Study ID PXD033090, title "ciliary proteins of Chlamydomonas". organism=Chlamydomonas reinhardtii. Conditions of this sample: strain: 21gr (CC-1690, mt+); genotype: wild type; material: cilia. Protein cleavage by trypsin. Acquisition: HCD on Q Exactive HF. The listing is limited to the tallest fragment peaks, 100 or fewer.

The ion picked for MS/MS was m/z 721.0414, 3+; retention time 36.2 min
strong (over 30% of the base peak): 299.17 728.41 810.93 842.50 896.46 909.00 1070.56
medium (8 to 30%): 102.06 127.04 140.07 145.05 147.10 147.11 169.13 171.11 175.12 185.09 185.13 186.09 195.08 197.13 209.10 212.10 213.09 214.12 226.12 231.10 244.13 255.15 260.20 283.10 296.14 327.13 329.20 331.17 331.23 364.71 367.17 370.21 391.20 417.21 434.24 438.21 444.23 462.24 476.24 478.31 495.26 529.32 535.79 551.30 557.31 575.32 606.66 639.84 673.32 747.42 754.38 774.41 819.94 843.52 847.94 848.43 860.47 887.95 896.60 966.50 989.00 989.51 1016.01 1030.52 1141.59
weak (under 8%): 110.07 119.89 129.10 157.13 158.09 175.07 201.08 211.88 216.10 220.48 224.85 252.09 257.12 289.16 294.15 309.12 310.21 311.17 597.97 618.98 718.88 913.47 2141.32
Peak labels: y1 (175.12) | y3 (329.20) | y7 (728.41) | y7^2 (364.71) | y11 (1070.56) | y11^2 (535.79) | y12 (1141.59) | y13^2 (639.84) | y15^2 (718.88) | y16^2 (754.38) | y17^2 (810.93) | y18^2 (860.47) | y19^2 (909.00) | b2 (231.10) | y1-NH3 (158.09) | b2-H2O (213.09) | b3-H2O (327.13) | b14-NH3^2 (673.32) | a1 (102.06) | internal ASH (296.14) | internal PVL (310.21) | internal NPV (311.17) | internal AASH (367.17) | internal SKPG (370.21) | Imm-H (110.07)
Interpretation: ETNPVLAASHAPSSAPSSKPGR
Assignment confidence: firm
Modified residues: none
Matched intensity: 33%
Bond coverage: 12 of 21
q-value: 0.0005
Order not shown by the fragments: E1-T2, A8-S9, P12-A15, P16-K19, P20-G21